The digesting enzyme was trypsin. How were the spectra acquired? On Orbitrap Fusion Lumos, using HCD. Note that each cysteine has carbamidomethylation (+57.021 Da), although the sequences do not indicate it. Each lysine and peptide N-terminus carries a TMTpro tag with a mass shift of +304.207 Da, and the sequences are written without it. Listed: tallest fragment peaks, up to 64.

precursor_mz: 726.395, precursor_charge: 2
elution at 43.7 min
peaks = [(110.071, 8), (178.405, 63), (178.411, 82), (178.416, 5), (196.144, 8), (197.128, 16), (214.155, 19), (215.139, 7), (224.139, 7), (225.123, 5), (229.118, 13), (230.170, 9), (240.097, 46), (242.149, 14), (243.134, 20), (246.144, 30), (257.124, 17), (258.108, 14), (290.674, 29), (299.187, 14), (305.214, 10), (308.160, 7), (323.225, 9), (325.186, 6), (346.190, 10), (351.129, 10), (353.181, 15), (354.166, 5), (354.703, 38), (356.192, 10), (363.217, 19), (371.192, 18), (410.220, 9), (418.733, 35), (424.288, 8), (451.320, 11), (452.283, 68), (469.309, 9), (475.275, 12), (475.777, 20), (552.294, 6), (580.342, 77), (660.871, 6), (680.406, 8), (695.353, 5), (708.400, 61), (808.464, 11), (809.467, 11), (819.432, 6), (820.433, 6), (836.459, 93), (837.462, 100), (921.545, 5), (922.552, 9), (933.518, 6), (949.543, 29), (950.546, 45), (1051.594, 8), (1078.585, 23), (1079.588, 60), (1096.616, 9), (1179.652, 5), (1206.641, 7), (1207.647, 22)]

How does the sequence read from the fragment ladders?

Since the precursor at m/z 726.395 has charge 2+, its neutral mass is 1450.775 Da.

Here is the b series, read from the N-terminus and starting from a proton (1.007):
b1 452.283: +451.276 = F with the terminal +304.21
b2 580.342: +128.059 = Q
b3 708.400: +128.058 = Q
b4 836.459: +128.059 = Q
b5 949.543: +113.084 = L/I
b6 1078.585: +129.042 = E
b7 1206.641: +128.056 = Q
From the final b ion to the full peptide (MH+, water subtracted): 227.13 = tentatively A + R, or L/I + N, or Q + V, order unknown

Partial sequence: FQQQLEQ[227.13 Da]. Leu and Ile weigh the same, so both are written L.

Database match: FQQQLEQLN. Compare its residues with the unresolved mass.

The gap of 227.13 is LN, calculated 227.127.
Calculated mass 1450.774 Da; observed 1450.775 Da.

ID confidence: 0.99
What each peak is: 229.118 y2-NH3 | 246.144 y2 | 305.214 intact tag | 353.181 QLE-H2O internal | 356.192 y3-H2O | 371.192 QLE internal | 424.288 a1 | 452.283 b1 | 580.342 b2 | 680.406 a3 | 708.400 b3 | 808.464 a4 | 809.467 a4 isotope | 819.432 b4-NH3 | 820.433 b4-NH3 isotope | 836.459 b4 | 837.462 b4 isotope | 921.545 a5 | 949.543 b5 | 1078.585 b6 | 1206.641 b7